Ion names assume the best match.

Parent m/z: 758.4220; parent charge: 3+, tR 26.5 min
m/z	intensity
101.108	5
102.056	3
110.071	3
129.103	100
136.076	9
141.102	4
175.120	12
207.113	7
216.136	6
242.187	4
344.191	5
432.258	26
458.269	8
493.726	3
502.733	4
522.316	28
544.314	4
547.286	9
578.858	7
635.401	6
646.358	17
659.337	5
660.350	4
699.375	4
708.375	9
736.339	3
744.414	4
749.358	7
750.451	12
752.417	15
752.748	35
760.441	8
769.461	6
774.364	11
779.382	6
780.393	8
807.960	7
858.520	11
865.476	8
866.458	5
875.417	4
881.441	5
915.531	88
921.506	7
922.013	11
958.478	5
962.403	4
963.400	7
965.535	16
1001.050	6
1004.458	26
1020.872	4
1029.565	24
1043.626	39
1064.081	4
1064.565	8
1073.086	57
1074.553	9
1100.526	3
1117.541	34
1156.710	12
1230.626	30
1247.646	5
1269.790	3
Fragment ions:
mz,ion
101.11,a1
102.06,E immonium
175.12,y1
207.11,b5-H2O²⁺
216.14,b2
242.19,IK internal
344.19,b4
432.26,y3
458.27,y8²⁺
493.73,b10-H2O²⁺
502.73,b10²⁺
522.32,y9²⁺
544.31,b6
547.29,y4
578.86,y10²⁺
635.40,y11²⁺
646.36,y5
659.34,b7
699.38,b14-H2O²⁺
708.38,b14²⁺
750.45,y13²⁺
752.42,precursor-H2O³⁺
752.75,precursor-NH3³⁺
774.36,b8
807.96,y14²⁺
865.48,y15²⁺
875.42,b9
915.53,y8
921.51,b18²⁺
922.01,y16²⁺
965.54,y17²⁺
1001.05,y18²⁺
1004.46,b10
1029.57,y19²⁺
1043.63,y9
1064.08,y20-H2O²⁺
1064.57,y20-NH3²⁺
1073.09,y20²⁺
1100.53,b11-NH3
1117.54,b11
1156.71,y10
1230.63,b12
1269.79,y11
Rank 1: KSGASIDDTELIKGVLVDKER, firm, 99%
PTMs: none
Monoisotopic mass: 2272.2274 Da
Precursor mass error: +7.4 ppm
Explained intensity: 74%
Observed mass: 2272.244 Da
Stretches of unproven order: V15-L16, K19-E20

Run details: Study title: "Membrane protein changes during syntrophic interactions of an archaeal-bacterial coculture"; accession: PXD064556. Species in the dataset: Nitratidesulfovibrio vulgaris str. Hildenborough and Methanococcus maripaludis S2. The sample: material: whole cells; medium: CCMA medium, anaerobic, 37 °C; time: stationary phase. Enzyme used for proteolysis: trypsin. The mass spectrometer used was Orbitrap Exploris 480, with HCD as the fragmentation method.